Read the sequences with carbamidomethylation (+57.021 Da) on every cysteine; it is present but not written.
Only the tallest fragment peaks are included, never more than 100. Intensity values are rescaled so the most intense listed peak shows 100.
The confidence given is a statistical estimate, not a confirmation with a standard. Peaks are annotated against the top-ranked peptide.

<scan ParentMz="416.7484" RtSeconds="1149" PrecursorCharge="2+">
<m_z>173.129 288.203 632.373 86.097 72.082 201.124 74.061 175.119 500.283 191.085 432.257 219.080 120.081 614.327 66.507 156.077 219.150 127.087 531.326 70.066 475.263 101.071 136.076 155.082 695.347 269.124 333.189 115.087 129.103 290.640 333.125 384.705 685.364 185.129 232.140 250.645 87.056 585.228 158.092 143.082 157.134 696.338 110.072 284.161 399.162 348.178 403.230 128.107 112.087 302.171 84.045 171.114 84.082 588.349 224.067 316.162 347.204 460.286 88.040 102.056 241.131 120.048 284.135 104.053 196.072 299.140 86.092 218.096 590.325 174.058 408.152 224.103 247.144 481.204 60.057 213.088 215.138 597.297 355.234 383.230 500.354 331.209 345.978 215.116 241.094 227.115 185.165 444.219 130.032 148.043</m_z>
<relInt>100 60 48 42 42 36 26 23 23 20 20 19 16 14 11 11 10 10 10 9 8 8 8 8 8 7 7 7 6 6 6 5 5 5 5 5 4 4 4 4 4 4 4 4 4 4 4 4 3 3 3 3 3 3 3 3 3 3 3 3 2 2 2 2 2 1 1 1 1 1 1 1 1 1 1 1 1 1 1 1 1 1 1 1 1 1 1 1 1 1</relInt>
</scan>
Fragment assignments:
m/z 175.119: y1 +R
m/z 232.140: y2 +G
m/z 333.189: y3 +T
m/z 432.257: y4 +V
m/z 531.326: y5 +V
m/z 632.373: y6 +T
m/z 201.124: b2 +TV
m/z 302.171: b3 +T
m/z 158.092: y1-NH3
m/z 215.116: y2-NH3
m/z 316.162: y3-NH3
m/z 284.161: b3-H2O
m/z 383.230: b4-H2O
m/z 74.061: a1
m/z 173.129: a2
m/z 72.082: imm. V
m/z 112.087: imm. R-NH3
Proposed peptide: TVTVVTGR
Confidence in the match: 0.99
Next best: none close
Calculated monoisotopic mass: 831.4814 Da
Cleavages seen: 6 of 7
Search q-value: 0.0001
From protein: TonB-dependent siderophore receptor (Pden_4373, A1BA93)
Taxon: Paracoccus denitrificans
Observed mass: 831.482 Da
Looks chimeric with: M[+15.9949]ANPDLR (2+), giving b2 219.080, y2 288.203, b3 333.125, y3 403.230, y4 500.283, y5 614.327, y6 685.364

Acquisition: The sample is from Paracoccus denitrificans PD1222. Recorded for this sample: strain: PD1222; material: cells; time: mid-exponential phase; extract: SDS lysate, tryptic peptides (SP3). Protease used: trypsin. Data acquired on Q Exactive.